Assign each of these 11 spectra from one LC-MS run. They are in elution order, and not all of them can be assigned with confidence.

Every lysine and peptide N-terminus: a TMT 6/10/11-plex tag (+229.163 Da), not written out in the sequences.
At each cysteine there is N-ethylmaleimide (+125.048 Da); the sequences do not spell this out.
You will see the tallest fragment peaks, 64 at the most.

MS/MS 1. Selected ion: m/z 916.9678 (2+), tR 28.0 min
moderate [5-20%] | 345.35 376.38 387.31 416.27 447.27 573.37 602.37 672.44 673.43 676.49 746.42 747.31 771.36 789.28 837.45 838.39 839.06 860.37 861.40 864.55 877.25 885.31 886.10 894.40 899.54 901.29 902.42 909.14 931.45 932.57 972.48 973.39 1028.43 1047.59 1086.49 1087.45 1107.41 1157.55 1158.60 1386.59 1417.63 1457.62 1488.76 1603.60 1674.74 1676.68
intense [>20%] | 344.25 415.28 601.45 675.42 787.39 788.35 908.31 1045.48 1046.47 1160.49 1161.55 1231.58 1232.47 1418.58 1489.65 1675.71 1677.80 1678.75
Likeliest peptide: NAWADNANACAK as its M+1 isotope (confidence 85%) or N[Deamidated]AWADNANACAK (confidence 5%)
The extra dalton could be deamidation or an isotope peak.
Calculated mass: 1830.9089 Da
Intensity explained: 42%
Protein's organism: Mus musculus
Marked peaks (top candidate):
| m/z | ion |
|---|---|
| 344.25 | b1 |
| 376.38 | y1 |
| 387.31 | a2 |
| 415.28 | b2 |
| 416.27 | b2 13C |
| 447.27 | y2 |
| 573.37 | a3 |
| 601.45 | b3 |
| 672.44 | b4 |
| 673.43 | b4 13C |
| 675.42 | y3 |
| 676.49 | y3 13C |
| 746.42 | y4 |
| 747.31 | y4 13C |
| 787.39 | b5 |
| 860.37 | y5 |
| 908.31 | precursor-NH3++ |
| 931.45 | y6 |
| 972.48 | b7 |
| 1045.48 | y7 |
| 1086.49 | b8 |
| 1157.55 | b9 |
| 1160.49 | y8 |
| 1231.58 | y9 |
| 1417.63 | y10 |
| 1488.76 | y11 |

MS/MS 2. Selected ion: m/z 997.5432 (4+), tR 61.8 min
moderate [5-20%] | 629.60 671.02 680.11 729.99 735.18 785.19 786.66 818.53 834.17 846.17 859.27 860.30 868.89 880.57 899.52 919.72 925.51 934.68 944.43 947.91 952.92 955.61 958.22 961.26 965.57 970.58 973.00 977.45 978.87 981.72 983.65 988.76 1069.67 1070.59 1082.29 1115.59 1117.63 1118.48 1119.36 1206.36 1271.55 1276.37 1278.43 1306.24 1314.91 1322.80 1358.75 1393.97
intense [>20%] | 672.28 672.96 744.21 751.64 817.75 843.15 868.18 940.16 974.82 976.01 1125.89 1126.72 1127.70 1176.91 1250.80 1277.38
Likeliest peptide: KYESAYGTQFTPCQLLLDHANNSSKK as its M+2 isotope (confidence 95%)
Calculated mass: 3984.1227 Da
Intensity explained: 23%
Protein's organism: Mus musculus
Marked peaks:
| m/z | ion |
|---|---|
| 629.60 | b7++ |
| 680.11 | b8++ |
| 744.21 | b9++ |
| 786.66 | y10++ |
| 817.75 | b10++ |
| 868.18 | b11++ |
| 1125.89 | y15++ |
| 1176.91 | y16++ |
| 1358.75 | b8 |

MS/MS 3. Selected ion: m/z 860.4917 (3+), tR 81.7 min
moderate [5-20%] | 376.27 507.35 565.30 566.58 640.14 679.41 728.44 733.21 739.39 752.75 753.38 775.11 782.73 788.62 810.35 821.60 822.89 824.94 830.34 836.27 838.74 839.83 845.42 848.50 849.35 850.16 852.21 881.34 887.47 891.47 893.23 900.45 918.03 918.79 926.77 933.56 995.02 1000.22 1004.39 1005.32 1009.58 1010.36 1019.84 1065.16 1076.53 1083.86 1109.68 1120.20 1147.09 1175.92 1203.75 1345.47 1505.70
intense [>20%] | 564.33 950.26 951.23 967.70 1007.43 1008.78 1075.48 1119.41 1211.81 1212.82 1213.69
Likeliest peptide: LAQGEYIAPEKIEN[Deamidated]IYLR (confidence 99%)
Calculated mass: 2578.4412 Da
Intensity explained: 38%
Protein's organism: Mus musculus
Marked peaks:
| m/z | ion |
|---|---|
| 564.33 | y4 |
| 565.30 | y4 13C |
| 640.14 | y8++ |
| 679.41 | y5 |
| 728.44 | b5 |
| 753.38 | y10++ |
| 788.62 | y11++ |
| 830.34 | b11++ |
| 845.42 | y12++ |
| 891.47 | b6 |
| 926.77 | y13++ |
| 1004.39 | b7 |
| 1005.32 | b7 13C |
| 1008.78 | b14++ |
| 1019.84 | y15++ |
| 1065.16 | b15++ |
| 1075.48 | b8 |
| 1076.53 | b8 13C |
| 1083.86 | y16++ |
| 1119.41 | y17++ |
| 1147.09 | b16++ |

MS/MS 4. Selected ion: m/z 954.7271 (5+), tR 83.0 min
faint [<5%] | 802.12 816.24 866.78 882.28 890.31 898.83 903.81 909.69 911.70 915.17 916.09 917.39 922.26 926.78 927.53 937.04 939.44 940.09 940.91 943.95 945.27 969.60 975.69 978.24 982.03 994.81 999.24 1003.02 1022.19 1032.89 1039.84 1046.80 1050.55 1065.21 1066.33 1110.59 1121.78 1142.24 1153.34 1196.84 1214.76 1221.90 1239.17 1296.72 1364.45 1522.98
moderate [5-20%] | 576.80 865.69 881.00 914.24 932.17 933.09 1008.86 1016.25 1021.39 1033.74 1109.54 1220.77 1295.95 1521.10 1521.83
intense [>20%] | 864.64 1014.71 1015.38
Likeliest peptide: TLPPAISAEPSITLSKGDSDNSSSQVPPMLQDTDKPK as its M+1 isotope (confidence 85%) or something unlisted (confidence 15%)
Calculated mass: 4767.5664 Da
Intensity explained: 32%
Protein's organism: Mus musculus
Marked peaks:
| m/z | ion |
|---|---|
| 864.64 | y11++ |
| 909.69 | b7 |
| 914.24 | y12++ |
| 1015.38 | y22-H2O+++ |
| 1046.80 | y5 |
| 1109.54 | b9 |
| 1110.59 | b9 13C |

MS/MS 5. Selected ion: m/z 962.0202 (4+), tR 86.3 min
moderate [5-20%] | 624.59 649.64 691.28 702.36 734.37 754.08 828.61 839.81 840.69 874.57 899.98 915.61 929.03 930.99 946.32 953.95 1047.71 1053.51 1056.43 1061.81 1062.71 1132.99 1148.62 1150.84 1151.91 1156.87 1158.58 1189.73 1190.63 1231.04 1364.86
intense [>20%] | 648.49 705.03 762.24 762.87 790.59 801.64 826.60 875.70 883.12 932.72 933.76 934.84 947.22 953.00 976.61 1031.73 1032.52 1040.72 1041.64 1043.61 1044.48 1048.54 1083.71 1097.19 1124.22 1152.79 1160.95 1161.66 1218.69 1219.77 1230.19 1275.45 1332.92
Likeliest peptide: SGLSQVNQHDIDQLQSDAVNAFGESLQKK as its M+1 isotope (confidence 98%)
Calculated mass: 3843.0371 Da
Intensity explained: 52%
Protein's organism: Mus musculus
Marked peaks:
| m/z | ion |
|---|---|
| 624.59 | y7++ |
| 648.49 | b10++ |
| 702.36 | b5 |
| 705.03 | b11++ |
| 790.59 | y10++ |
| 801.64 | b6 |
| 826.60 | b13++ |
| 875.70 | y12++ |
| 883.12 | b14++ |
| 915.61 | b7 |
| 934.84 | y21+++ |
| 947.22 | b15++ |
| 976.61 | y14++ |
| 1040.72 | y15++ |
| 1043.61 | b8 |
| 1044.48 | b8 13C |
| 1061.81 | y5 |
| 1083.71 | b18++ |
| 1097.19 | y16++ |
| 1124.22 | b19-H2O++ |
| 1132.99 | b19++ |
| 1218.69 | y18++ |
| 1275.45 | y19++ |
| 1332.92 | y20++ |

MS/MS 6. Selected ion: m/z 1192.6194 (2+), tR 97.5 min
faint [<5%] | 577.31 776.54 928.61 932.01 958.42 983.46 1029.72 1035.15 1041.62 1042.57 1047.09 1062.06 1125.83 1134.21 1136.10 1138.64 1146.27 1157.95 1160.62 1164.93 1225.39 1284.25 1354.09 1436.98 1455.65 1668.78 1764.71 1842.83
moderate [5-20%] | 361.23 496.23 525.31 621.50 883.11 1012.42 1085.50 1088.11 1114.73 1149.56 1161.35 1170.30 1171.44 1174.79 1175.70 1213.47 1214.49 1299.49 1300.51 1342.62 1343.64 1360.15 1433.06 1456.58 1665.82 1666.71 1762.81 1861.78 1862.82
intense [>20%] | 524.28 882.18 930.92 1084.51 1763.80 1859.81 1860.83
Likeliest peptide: MYPPPLIEEPTFNVSYTR as its M+1 isotope (confidence 90%)
Calculated mass: 2382.2133 Da
Intensity explained: 42%
Protein's organism: Mus musculus
Marked peaks:
| m/z | ion |
|---|---|
| 361.23 | b1 |
| 496.23 | a2 |
| 524.28 | b2 |
| 525.31 | b2 13C |
| 621.50 | b3 |
| 882.18 | y15++ |
| 928.61 | b6 |
| 930.92 | y16++ |
| 1041.62 | b7 |
| 1084.51 | y9 |
| 1085.50 | y9 13C |
| 1213.47 | y10 |
| 1299.49 | b9 |
| 1342.62 | y11 |
| 1455.65 | y12 |
| 1665.82 | y14 |
| 1762.81 | y15 |
| 1842.83 | y16-NH3 |
| 1859.81 | y16 |

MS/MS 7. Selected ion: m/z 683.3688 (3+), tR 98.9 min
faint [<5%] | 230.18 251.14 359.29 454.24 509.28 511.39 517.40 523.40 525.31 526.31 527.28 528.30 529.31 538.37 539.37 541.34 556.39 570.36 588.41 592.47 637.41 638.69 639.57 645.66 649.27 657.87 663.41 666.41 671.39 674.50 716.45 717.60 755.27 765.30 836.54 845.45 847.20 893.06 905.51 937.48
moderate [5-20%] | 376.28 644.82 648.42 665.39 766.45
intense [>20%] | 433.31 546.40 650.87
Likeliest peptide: VPLPSLS[Phospho]PTMQAGTIAR (confidence 95%)
Calculated mass: 2047.0740 Da
Intensity explained: 27%
Protein's organism: Mus musculus
Marked peaks:
| m/z | ion |
|---|---|
| 517.40 | y5 |
| 523.40 | y10++ |
| 539.37 | b3 |
| 650.87 | precursor-H3PO4+++ |
| 716.45 | y7 |
| 717.60 | y7 13C |
| 766.45 | b12++ |
| 836.54 | b6 |
| 893.06 | b15-H2O++ |
| 905.51 | b7-H3PO4 |

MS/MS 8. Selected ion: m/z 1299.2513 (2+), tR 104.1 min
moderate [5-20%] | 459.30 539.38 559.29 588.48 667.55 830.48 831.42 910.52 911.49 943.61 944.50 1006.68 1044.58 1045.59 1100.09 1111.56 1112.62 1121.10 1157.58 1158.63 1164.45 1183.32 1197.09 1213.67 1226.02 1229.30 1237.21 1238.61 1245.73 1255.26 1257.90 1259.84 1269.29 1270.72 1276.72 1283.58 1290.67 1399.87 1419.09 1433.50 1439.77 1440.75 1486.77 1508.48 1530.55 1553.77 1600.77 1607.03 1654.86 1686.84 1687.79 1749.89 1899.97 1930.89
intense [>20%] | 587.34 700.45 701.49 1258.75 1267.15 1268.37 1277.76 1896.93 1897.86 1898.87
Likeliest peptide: SAAQLPLSNSLQ[Deamidated]LTLYQYK (confidence 75%) or SAAQLPLSN[Deamidated]SLQLTLYQYK (confidence 15%)
Protein's organism: Mus musculus
Marked peaks (top candidate):
| m/z | ion |
|---|---|
| 459.30 | b3 |
| 539.38 | y2 |
| 559.29 | a4 |
| 587.34 | b4 |
| 588.48 | b4 13C |
| 667.55 | y3 |
| 700.45 | b5 |
| 830.48 | y4 |
| 831.42 | y4 13C |
| 910.52 | b7 |
| 943.61 | y5 |
| 944.50 | y5 13C |
| 1044.58 | y6 |
| 1045.59 | y6 13C |
| 1111.56 | b9 |
| 1112.62 | b9 13C |
| 1157.58 | y7 |
| 1399.87 | y9 |
| 1440.75 | b12 |
| 1486.77 | y10 |
| 1553.77 | b13 |
| 1600.77 | y11 |
| 1654.86 | b14 |
| 1687.79 | y12 |
| 1749.89 | b15-H2O |
| 1897.86 | y14 |
| 1898.87 | y14 13C |
| 1930.89 | b16 |

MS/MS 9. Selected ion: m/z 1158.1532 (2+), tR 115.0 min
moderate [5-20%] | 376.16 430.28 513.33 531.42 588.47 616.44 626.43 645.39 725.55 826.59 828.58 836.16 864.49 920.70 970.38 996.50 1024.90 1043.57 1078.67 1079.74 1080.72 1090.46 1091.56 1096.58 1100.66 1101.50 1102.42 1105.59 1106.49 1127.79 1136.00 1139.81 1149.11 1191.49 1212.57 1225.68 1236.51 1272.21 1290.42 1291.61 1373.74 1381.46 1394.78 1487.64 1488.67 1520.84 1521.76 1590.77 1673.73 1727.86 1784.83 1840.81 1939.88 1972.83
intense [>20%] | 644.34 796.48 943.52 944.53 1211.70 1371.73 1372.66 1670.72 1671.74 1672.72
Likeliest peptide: LSTLPSDFCGLTHLVK as its M+1 isotope (confidence 99%)
Calculated mass: 2313.2808 Da
Intensity explained: 34%
Protein's organism: Mus musculus
Marked peaks:
| m/z | ion |
|---|---|
| 376.16 | y1 |
| 430.28 | b2 |
| 513.33 | b3-H2O |
| 531.42 | b3 |
| 588.47 | y3 |
| 616.44 | a4 |
| 626.43 | b4-H2O |
| 644.34 | b4 |
| 645.39 | b4 13C |
| 725.55 | y4 |
| 826.59 | y5 |
| 828.58 | b6 |
| 836.16 | y12++ |
| 920.70 | b14++ |
| 943.52 | b7 |
| 944.53 | b7 13C |
| 996.50 | y7 |
| 1090.46 | b8 |
| 1371.73 | y9 |
| 1488.67 | b11 |
| 1670.72 | y12 |

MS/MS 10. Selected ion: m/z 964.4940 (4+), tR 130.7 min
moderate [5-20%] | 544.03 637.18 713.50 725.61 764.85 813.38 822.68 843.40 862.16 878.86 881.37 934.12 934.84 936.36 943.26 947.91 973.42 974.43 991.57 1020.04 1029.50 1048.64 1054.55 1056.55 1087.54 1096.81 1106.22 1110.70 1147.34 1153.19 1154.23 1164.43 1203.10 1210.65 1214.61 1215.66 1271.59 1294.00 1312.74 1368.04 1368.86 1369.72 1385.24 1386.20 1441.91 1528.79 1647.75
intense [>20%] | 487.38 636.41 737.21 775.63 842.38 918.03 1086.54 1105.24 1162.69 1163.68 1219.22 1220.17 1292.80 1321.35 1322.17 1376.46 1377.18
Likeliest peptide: AVSPEEMLQGFLNNN[Deamidated]SHLDKDCGELILQR (confidence 40%) or AVSPEEMLQGFLN[Deamidated]NNSHLDKDCGELILQR (confidence 25%) or AVSPEEMLQGFLNN[Deamidated]NSHLDKDCGELILQR (confidence 15%) or something unlisted (confidence 20%)
Positional isomers that this scan does not fully resolve.
Marked peaks (top candidate):
| m/z | ion |
|---|---|
| 487.38 | b3 or b7++ |
| 636.41 | b10++ |
| 713.50 | b5 |
| 764.85 | y10++ |
| 775.63 | y17+++ |
| 822.68 | y11++ |
| 842.38 | b6 |
| 843.40 | b6 13C |
| 878.86 | y12++ |
| 881.37 | y20+++ |
| 973.42 | b7 |
| 1048.64 | y15++ |
| 1056.55 | y8 |
| 1086.54 | b8 |
| 1087.54 | b8 13C |
| 1162.69 | y17++ |
| 1214.61 | b9 |
| 1219.22 | y18++ |
| 1271.59 | b10 |
| 1292.80 | y19++ |
| 1321.35 | y20++ |
| 1385.24 | y21++ |
| 1441.91 | y22++ |
| 1528.79 | y10 |

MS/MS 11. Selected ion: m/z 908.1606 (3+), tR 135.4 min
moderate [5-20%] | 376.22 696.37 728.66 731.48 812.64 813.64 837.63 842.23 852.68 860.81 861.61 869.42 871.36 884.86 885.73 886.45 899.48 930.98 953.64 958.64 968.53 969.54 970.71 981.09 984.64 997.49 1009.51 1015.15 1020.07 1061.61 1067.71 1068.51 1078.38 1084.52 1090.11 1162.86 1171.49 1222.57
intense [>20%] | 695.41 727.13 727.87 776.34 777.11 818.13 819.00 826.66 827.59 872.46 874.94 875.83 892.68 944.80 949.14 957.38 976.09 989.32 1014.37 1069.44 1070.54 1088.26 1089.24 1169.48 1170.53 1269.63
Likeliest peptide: ELPSQLAGEGQLVTYPLPFEFR as its M+2 isotope (confidence 60%) or something unlisted (confidence 40%)
Marked peaks:
| m/z | ion |
|---|---|
| 695.41 | y5 |
| 727.13 | b12++ |
| 776.34 | b13++ |
| 818.13 | b14-H2O++ |
| 826.66 | b14++ |
| 957.38 | b16++ |
| 968.53 | b7 |
| 1068.51 | y8 |
| 1169.48 | y9 |

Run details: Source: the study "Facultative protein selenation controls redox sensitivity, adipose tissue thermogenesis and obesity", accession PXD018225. The origin of the sample is Mus musculus. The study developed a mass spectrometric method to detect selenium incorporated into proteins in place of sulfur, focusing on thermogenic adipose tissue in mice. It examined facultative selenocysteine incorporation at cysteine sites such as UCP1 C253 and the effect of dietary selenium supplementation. The peptides result from digestion with trypsin. Fragmentation: CID; instrument: LTQ Orbitrap Velos. Fragment m/z values are accurate only to about 0.5.